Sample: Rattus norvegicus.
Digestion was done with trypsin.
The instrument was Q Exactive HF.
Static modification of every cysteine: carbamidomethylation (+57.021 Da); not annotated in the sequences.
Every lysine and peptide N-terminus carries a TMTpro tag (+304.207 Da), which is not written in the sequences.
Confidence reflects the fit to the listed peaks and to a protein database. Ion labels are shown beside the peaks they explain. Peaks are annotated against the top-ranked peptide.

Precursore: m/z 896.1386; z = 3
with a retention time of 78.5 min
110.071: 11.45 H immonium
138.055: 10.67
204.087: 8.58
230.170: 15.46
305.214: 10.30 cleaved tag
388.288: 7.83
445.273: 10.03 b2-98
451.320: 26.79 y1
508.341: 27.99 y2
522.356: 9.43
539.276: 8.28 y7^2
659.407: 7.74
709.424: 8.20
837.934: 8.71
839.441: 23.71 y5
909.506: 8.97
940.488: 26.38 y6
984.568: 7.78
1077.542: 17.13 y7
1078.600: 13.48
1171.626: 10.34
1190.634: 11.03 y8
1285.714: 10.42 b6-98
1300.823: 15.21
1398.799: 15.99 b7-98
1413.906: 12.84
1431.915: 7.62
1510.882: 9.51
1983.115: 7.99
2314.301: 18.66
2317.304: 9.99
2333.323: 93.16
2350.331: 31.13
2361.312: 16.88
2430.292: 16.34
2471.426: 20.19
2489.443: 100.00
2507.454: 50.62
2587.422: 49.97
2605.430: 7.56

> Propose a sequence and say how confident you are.
GT[+79.9663]QKS[+79.9663]IIIHTSEDGK
Confidence in the match: almost certain, 99%

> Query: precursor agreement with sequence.
Computed m/z 896.1393, giving -0.8 ppm error.

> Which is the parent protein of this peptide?
Cannabinoid receptor 1 (Cnr1, P20272), residues 313 to 327.

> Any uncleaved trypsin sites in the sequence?
1 missed: after K4.

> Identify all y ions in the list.
y1, y2, y5, y6, y7 and y8.